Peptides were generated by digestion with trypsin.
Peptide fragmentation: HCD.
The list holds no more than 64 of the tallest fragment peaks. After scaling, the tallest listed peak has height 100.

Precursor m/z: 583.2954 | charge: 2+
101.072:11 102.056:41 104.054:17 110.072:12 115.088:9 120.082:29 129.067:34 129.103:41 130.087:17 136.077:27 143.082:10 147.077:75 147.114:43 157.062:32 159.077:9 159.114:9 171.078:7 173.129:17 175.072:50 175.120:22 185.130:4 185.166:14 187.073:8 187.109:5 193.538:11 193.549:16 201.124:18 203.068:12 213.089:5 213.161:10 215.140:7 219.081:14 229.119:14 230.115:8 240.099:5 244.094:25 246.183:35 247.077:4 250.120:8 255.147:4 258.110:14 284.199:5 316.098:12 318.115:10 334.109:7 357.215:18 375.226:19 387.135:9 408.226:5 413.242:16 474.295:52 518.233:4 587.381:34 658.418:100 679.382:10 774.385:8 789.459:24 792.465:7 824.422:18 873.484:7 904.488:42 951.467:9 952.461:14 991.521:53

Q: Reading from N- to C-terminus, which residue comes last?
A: Lysine, K.

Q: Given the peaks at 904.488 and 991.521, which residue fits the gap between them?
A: The observed gap, 87.033, agrees with the residue mass of serine (S), 87.032.

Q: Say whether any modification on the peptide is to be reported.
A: Yes, this peptide has deamidation on N4.

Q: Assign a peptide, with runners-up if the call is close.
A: SSSN(deam)MAIVEVK, probability 99%

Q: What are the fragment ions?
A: imm. E (102.056), imm. M (104.054), y1-H2O (129.103), y1-NH3 (130.087), a2 (147.077), y1 (147.114), b2-H2O (157.062), b2 (175.072), int(AI) (185.130), int(IV-CO) (185.166), int(VE-CO) (201.124), int(SN(deam)) (203.068), int(IV) (213.161), int(N(deam)M-CO) (219.081), int(VE) (229.119), b3-H2O (244.094), y2 (246.183), int(N(deam)M) (247.077), int(AIV) (284.199), int(SN(deam)M-H2O) (316.098), int(N(deam)MA) (318.115), int(SN(deam)M) (334.109), y3-H2O (357.215), y3 (375.226), int(AIVE) (413.242), y4 (474.295), y5 (587.381), y6 (658.418), y7 (789.459), y8 (904.488), y9 (991.521)

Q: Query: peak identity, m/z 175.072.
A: m/z 175.072 is identified as b2, representing the first 2 residues (SS), charge 1+.

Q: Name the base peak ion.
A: Peak m/z 658.418 -> y6: the last 6 residues (AIVEVK), charge 1+.